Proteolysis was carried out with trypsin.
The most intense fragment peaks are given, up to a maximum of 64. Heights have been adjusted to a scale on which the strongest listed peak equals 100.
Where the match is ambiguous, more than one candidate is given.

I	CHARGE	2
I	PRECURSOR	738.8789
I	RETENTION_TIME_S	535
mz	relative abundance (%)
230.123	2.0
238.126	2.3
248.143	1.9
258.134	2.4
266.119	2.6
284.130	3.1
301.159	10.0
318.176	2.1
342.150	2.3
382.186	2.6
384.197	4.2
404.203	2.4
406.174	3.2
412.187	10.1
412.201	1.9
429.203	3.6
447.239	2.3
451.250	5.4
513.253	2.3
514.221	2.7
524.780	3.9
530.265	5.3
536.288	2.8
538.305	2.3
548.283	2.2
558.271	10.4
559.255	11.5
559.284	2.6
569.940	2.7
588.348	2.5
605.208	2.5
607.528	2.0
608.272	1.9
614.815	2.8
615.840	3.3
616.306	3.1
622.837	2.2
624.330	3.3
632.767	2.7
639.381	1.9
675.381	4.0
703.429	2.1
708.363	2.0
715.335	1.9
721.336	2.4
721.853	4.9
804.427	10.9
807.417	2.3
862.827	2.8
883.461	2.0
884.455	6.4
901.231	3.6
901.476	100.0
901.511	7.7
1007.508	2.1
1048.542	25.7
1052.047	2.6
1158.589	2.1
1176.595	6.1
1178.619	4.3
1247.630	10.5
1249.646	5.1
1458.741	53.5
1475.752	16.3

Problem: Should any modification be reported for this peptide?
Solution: None to report.

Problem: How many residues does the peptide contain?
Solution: Length: 13 residues.

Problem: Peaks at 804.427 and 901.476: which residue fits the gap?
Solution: The interval measures 97.049 and matches proline (P), residue mass 97.053.

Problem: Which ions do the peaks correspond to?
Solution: 588.348 = y5; 675.381 = y6 +S; 804.427 = y7 +E; 901.476 = y8 +P; 1048.542 = y9 +F; 524.780 = y9(2+); 1176.595 = y10 +Q; 1247.630 = y11 +A; 624.330 = y11(2+); 429.203 = b4; 883.461 = y8-H2O; 884.455 = y8-NH3; 1158.589 = y10-H2O; 284.130 = b3-NH3; 412.187 = b4-NH3; 558.271 = b5-H2O; 559.255 = b5-NH3

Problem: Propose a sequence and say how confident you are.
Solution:
#1 QTAQFPESNSLVR 99%